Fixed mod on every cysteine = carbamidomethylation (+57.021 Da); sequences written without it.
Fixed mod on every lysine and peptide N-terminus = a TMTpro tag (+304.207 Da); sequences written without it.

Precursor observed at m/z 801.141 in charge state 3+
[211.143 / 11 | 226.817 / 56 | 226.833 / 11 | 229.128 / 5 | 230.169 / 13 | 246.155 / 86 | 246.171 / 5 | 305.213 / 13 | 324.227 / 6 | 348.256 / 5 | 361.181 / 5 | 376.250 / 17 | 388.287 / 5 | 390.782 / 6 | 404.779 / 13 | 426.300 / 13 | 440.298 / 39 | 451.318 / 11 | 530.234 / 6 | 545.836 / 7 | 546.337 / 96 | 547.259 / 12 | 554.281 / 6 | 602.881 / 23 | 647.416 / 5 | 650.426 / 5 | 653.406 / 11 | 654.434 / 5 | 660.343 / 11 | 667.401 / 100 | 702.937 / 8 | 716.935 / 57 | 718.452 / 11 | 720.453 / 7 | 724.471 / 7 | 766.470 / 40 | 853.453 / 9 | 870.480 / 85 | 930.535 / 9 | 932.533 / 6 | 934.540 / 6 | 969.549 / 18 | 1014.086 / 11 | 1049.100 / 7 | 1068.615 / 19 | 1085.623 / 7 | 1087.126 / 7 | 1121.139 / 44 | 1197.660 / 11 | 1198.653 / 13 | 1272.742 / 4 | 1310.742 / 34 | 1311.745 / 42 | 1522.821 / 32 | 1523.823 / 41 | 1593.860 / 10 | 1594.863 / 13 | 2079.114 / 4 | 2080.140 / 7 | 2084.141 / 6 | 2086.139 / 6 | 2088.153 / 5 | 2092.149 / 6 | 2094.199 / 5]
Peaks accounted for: 246.16 -> y2, 361.18 -> y3, 547.26 -> y4, 660.34 -> y5, 870.48 -> y7, 969.55 -> y8, 1068.62 -> y9, 1197.66 -> y10, 1310.74 -> y11, 1522.82 -> y13, 1593.86 -> y14, 376.25 -> b1, 404.78 -> b2++, 440.30 -> b3++, 546.34 -> b5++, 602.88 -> b6++, 667.40 -> b7++, 716.94 -> b8++, 766.47 -> b9++, 229.13 -> y2-NH3, 530.23 -> y4-NH3, 853.45 -> y7-NH3, 348.26 -> a1, 211.14 -> int. PL, 324.23 -> int. PLI, 554.28 -> int. PDIEV, 305.21 -> cleaved tag, 1198.65 -> y10 13C, 1311.75 -> y11 13C, 1523.82 -> y13 13C, 1594.86 -> y14 13C
Suggested sequence: AKAPDIEVVPLIWDAR
Match probability: 99%
Molecular formula: C99[13C]14H183N23[15N]4O29
Share of listed intensity explained: 73%
Bond coverage: 12 of 15
Protein: UgpQ protein (ugpQ, Q6MJG0)
Position in protein: 222-237

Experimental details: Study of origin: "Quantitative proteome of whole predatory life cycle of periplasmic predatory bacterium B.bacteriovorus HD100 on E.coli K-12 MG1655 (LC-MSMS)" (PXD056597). The material is from Bdellovibrio bacteriovorus HD100. Recorded for this sample: strain: HD100 and K-12 MG1655; material: cell pellet; genotype: wild type; medium: Ca/HEPES buffer. Protein cleavage by trypsin. Acquisition instrument: Orbitrap Fusion Lumos.